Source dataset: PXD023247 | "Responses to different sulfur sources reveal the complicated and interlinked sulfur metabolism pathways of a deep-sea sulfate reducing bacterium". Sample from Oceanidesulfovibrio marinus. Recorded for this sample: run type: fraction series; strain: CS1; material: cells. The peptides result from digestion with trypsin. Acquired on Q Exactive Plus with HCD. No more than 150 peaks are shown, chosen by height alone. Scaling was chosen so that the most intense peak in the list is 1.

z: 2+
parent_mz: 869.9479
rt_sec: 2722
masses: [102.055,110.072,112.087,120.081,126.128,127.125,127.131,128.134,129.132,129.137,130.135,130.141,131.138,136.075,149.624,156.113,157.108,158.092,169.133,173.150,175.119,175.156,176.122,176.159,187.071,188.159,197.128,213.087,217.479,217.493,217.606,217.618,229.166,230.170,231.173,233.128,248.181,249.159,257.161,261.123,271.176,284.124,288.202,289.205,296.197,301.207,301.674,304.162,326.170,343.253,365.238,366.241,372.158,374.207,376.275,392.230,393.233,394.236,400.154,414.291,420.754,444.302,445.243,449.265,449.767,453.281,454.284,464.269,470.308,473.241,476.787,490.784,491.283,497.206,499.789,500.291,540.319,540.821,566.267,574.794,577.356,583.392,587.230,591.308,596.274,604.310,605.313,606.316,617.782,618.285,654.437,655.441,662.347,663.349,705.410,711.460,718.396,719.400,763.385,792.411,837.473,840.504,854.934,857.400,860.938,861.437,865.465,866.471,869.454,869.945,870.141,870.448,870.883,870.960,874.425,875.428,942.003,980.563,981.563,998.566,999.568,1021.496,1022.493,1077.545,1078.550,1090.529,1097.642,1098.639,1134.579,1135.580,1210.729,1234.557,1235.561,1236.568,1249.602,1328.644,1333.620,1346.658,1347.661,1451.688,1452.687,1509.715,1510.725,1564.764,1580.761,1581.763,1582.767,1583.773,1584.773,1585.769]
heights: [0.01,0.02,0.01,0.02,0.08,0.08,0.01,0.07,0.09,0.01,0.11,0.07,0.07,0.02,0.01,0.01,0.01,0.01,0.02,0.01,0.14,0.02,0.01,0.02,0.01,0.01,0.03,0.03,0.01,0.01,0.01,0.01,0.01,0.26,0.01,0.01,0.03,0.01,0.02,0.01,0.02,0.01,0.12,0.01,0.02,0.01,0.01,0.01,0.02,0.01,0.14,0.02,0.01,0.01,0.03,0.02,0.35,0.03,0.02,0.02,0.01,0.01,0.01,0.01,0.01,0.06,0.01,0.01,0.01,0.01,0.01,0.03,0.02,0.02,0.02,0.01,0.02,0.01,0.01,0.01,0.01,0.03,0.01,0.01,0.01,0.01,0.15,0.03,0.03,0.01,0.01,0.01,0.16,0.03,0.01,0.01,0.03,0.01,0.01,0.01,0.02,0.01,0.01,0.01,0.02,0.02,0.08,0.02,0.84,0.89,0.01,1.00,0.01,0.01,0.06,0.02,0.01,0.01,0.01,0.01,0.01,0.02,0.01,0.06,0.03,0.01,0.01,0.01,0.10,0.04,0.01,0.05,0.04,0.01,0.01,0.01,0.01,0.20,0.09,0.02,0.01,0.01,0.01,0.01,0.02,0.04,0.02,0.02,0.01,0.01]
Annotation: 102.055 [immonium E]; 112.087 [immonium R-17]; 120.081 [immonium F]; 126.128 [tag reporter]; 127.125 [tag reporter]; 127.131 [tag reporter]; 128.134 [tag reporter]; 129.132 [tag reporter]; 129.137 [tag reporter]; 130.135 [tag reporter]; 130.141 [tag reporter]; 131.138 [tag reporter]; 136.075 [immonium Y]; 157.108 [y1-18]; 158.092 [y1-17]; 175.119 [y1]; 176.122 [y1+i]; 187.071 [internal-DA]; 213.087 [internal-PD]; 230.170 [cleaved tag]; 231.173 [cleaved tag+i]; 271.176 [y2-17]; 284.124 [internal-PDA]; 288.202 [y2]; 289.205 [y2+i]; 326.170 [internal-PDL]; 365.238 [a1]; 366.241 [a1+i]; 393.233 [b1]; 394.236 [b1+i]; 473.241 [internal-PDLF]; 587.230 [internal-PDASSE]; 591.308 [y5]; 605.313 [b3]; 606.316 [b3+i]; 662.347 [y6]; 663.349 [y6+i]; 718.396 [b4]; 719.400 [b4+i]; 837.473 [a5]; 857.400 [y8-17]; 860.938 [parent-18^2]; 861.437 [parent-17^2]; 865.465 [b5]; 866.471 [b5+i]; 869.945 [parent^2]; 870.448 [parent^2+i]; 874.425 [y8]; 875.428 [y8+i]; 1021.496 [y9]; 1022.493 [y9+i]; 1077.545 [b7]; 1078.550 [b7+i]; 1134.579 [y10]; 1135.580 [y10+i]; 1249.602 [y11]; 1328.644 [y12-18]; 1346.658 [y12]; 1347.661 [y12+i]; 1451.688 [b11]; 1452.687 [b11+i]; 1564.764 [b12]
Ranking:
1. [TMT6plex]-YPDLFPDASSEIR [very strong]
Modified residues: a TMT 6/10/11-plex tag on the N-terminus
Precursor error: +2.1 ppm
Share of listed intensity explained: 71%
Backbone bonds with an ion: 9 of 12
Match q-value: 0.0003
Neutral mass: 1737.881 Da
Residues whose order the peaks leave open: P6-D7, S9-E11